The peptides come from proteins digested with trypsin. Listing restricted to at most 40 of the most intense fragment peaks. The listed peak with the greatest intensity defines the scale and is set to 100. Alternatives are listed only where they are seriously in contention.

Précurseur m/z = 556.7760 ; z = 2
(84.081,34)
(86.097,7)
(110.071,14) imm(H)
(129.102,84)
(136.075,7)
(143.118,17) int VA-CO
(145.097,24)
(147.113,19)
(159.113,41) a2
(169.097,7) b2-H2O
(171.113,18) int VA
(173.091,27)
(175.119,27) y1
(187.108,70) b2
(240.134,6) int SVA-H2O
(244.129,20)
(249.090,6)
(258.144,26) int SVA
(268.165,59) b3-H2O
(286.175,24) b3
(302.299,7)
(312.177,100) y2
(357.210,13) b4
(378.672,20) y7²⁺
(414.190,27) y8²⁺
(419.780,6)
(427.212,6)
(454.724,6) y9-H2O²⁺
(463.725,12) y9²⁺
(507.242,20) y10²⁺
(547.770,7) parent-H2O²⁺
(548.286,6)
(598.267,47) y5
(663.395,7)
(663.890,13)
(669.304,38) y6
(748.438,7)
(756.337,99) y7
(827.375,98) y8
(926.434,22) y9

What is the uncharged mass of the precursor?
Subtract 1.00728 from the m/z and multiply the result by 2: 1111.537 Da.

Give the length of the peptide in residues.
Number of residues: 11.

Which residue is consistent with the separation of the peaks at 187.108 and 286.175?
Taking the difference yields 99.067, in agreement with valine (V), residue mass 99.068.

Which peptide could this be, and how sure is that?
VSVASAGNDHR
Confidence in the match: confident